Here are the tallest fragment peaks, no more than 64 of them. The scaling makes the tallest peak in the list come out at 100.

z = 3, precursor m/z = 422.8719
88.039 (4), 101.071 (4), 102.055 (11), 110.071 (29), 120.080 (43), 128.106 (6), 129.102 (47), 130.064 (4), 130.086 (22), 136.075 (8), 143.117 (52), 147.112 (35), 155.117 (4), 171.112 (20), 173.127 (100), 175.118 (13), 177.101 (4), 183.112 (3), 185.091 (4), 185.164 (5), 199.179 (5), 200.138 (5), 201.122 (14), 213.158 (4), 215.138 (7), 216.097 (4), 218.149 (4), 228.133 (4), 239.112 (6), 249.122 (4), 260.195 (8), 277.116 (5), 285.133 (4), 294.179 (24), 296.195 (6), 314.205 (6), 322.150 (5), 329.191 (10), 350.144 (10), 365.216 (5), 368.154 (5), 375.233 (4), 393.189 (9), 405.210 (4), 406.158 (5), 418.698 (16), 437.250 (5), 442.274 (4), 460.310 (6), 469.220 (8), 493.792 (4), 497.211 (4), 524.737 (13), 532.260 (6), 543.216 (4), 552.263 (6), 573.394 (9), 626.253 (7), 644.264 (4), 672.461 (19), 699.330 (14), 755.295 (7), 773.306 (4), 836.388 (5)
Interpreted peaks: y1 +K at 147.11 | y2 +F at 294.18 | y4 +EE at 552.26 | y5 +F at 699.33 | y6 +H at 836.39 | y6^2 at 418.70 | y7^2 +T at 469.22 | b2 +SL at 201.12 | y1-H2O at 129.10 | y1-NH3 at 130.09 | y3-H2O at 405.21 | y8-H2O^2 at 524.74 | b2-H2O at 183.11 | a2 at 173.13 | int. TH at 239.11 | int. FE-CO at 249.12 | int. FE at 277.12 | int. HF at 285.13 | int. ETH-H2O at 350.14 | int. ETH at 368.15 | int. FEE at 406.16 | int. HFEE at 543.22 | imm E at 102.06 | imm H at 110.07 | imm F at 120.08
What it could be:
* SLETHFEEFK: secure
Cleavages seen: 7 of 9; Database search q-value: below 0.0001; Protein: Desmoplakin b (LOC115591463, A0A671W225); Protein positions: 608-617; Species: Sparus aurata

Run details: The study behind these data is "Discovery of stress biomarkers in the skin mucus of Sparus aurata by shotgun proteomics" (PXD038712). The origin of the sample is Sparus aurata. Experimental condition: material: skin mucus; treatment: hypoxia. Digested with trypsin. Run on Q Exactive.